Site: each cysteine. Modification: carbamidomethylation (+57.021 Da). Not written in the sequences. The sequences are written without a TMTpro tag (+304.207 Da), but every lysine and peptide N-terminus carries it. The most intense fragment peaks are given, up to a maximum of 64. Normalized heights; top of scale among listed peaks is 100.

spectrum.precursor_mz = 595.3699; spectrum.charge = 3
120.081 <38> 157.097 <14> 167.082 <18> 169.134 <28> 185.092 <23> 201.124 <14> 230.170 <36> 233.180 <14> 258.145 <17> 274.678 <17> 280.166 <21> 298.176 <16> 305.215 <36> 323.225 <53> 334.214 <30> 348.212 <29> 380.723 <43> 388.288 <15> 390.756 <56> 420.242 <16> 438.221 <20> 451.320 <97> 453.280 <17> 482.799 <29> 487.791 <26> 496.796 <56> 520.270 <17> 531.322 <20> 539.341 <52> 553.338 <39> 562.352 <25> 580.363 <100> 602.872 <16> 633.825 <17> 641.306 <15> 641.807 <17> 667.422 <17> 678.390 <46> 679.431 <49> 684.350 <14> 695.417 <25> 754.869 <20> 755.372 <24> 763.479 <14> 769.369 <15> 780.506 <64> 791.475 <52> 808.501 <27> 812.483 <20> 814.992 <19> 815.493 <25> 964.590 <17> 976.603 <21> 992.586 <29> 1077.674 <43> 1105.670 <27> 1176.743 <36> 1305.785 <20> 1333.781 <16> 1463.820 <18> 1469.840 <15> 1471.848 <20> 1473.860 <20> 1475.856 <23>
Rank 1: RSFIPSLVEK (99%)
Formula: C70[13C]14H140N16[15N]4O21
Matched intensity: 59%
Bonds covered: 8 of 9
Stretches of unproven order: R1-S2
Labelled peaks:
y2: 580.363
y1: 451.320
a4: 780.506
b6 2+: 496.796
b4-NH3: 791.475
y3: 679.431
b3-NH3: 678.390
a7: 1077.674
b7 2+: 553.338
imm(F): 120.081
whole tag: 305.215
b3 2+: 348.212
b6: 992.586
b4: 808.501
b7: 1105.670
b6-H2O 2+: 487.791
b3: 695.417
y2-H2O: 562.352
int. PS: 185.092
y6: 976.603
int. IPS-H2O: 280.166
y9-H2O: 1305.785
b2-NH3: 531.322
int. PS-H2O: 167.082
b2 2+: 274.678
a6: 964.590
a3: 667.422
b5 2+: 453.280
int. IPS: 298.176
b8 2+: 602.872
b9: 1333.781
int. PS-CO: 157.097
int. SL: 201.124

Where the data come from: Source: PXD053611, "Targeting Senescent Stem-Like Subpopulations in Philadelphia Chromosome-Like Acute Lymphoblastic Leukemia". The sample derives from Mus musculus. Experimental condition: run type: fraction series; material: leukemia cells from xenograft; health: CRLF2-rearranged Ph-like B-cell acute lymphoblastic leukemia; treatment: ruxolitinib in vivo; extract: TiO2 phosphopeptide enrichment; mixed channels: ruxolitinib 0, 3, 7, 28, 56 days in two xenograft models; fraction: 17. The digestion used trypsin. The instrument was Q Exactive HF, and the fragmentation method was HCD.